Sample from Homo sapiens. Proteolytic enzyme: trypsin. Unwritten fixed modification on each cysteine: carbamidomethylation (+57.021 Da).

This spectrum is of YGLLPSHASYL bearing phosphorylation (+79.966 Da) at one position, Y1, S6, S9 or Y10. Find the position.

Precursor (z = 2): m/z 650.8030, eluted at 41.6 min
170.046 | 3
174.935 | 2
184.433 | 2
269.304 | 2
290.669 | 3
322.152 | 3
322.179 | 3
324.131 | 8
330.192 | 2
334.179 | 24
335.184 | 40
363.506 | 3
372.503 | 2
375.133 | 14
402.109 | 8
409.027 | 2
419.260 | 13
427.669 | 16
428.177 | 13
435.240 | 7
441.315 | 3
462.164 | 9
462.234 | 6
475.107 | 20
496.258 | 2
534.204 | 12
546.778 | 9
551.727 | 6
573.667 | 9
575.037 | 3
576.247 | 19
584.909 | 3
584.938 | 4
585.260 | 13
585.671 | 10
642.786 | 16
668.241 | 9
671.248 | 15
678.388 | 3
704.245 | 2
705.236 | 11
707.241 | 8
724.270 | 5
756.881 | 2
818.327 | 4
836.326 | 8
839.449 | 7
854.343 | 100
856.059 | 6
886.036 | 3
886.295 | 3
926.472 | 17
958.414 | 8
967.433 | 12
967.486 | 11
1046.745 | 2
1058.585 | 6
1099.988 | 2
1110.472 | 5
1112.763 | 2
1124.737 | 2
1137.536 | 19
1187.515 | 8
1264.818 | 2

The ion evidence from y2 at 375.133 and b9 at 926.472 matches a modified Y10 and not a modification on S9. A fit to y2 at 375.133, y3 at 462.164 and b9 at 926.472 is obtained with Y10 and not with S6. It is Y10, and not Y1, that fits b3 at 334.179, y7 at 854.343 and y10 at 1137.536. Y10 bears the modification, and the peptide is YGLLPSHASY[Phospho]L.

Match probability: 99%
Matched peaks: 322.152 = int(PSH), 334.179 = b3, 375.133 = y2, 402.109 = int(ASY[Phospho]), 427.669 = y7²⁺, 462.164 = y3, 576.247 = b10-H2O²⁺, 585.260 = b10²⁺, 836.326 = y7-H2O, 839.449 = b8, 854.343 = y7, 926.472 = b9, 967.433 = y8, 1137.536 = y10